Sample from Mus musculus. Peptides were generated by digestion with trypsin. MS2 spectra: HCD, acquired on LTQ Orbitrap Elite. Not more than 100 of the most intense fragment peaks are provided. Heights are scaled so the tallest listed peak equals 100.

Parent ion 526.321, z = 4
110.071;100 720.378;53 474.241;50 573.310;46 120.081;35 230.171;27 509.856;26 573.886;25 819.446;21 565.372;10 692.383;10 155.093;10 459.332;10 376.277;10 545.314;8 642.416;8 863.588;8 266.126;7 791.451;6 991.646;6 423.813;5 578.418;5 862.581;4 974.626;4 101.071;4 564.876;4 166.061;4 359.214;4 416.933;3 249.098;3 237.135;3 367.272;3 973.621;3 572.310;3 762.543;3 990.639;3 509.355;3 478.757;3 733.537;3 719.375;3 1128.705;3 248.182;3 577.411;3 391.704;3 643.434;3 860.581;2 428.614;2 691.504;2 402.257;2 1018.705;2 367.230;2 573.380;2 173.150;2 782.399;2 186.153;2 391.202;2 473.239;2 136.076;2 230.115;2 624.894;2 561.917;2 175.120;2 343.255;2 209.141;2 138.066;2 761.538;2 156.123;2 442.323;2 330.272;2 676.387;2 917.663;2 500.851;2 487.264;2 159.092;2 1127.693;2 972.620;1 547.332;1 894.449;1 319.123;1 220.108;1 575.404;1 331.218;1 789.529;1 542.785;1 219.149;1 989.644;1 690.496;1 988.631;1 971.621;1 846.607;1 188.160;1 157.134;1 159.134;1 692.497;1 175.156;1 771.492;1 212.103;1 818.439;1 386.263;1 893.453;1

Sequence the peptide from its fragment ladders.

With m/z 526.321 and charge 4+, the precursor has a neutral mass of 2101.255 Da.

Here is the y series, read from the C-terminus and starting from water plus a proton (19.018):
y1 376.277: +357.259 = K(+229.16)
y2 733.537: +357.260 = K(+229.16)
y4 917.663: +184.126 = a gap that fits A + L/I (order open)
y5 1018.705: +101.042 = T
Last y ion to whole peptide (MH+): 1083.56 = a gap, left open

From a start of one proton (1.007), the b ions read from the N-terminal end:
b1 359.214: +358.207 = E with the terminal +229.16
b2 474.241: +115.027 = D
b3 573.310: +99.069 = V
b4 720.378: +147.068 = F
b5 819.446: +99.068 = V

The complement of y 1018.705 lies 265.12 from b 819.446: a gap that fits H + Q (order open)

Sequence with mass gaps: [TMT6plex]-EDVFV[265.12 Da]T[184.126 Da]K[TMT6plex]K[TMT6plex].

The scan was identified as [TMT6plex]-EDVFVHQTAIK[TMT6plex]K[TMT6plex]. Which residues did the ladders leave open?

Gap 265.12 -> HQ (265.117)
Gap 184.126 -> AI (184.121)
Total: 2101.250 Da calculated, 2101.255 Da from the precursor.

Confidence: high
Marked peaks:
- imm H, 110.071
- b4+, 720.378
- b2+, 474.241
- b3+, 573.310
- imm F, 120.081
- intact tag, 230.171
- y5++, 509.856
- y6++, 573.886
- b5+, 819.446
- y6-NH3++, 565.372
- a4+, 692.383
- y4++, 459.332
- y1+, 376.277
- a3+, 545.314
- y7++, 642.416
- internal HQ, 266.126
- a5+, 791.451
- y3++, 423.813
- imm Q, 101.071
- y6-H2O++, 564.876
- b1+, 359.214
- internal VH, 237.135
- y2++, 367.272
- b6++, 478.757
- y2+, 733.537
- internal TAIK[TMT6plex], 643.434
- y7+++, 428.614
- y5+, 1018.705
- internal QT, 230.115
- internal VH-CO, 209.141
- y4+, 917.663
- y5-H2O++, 500.851
- a1+, 331.218
- b7++, 542.785
- internal QT-H2O, 212.103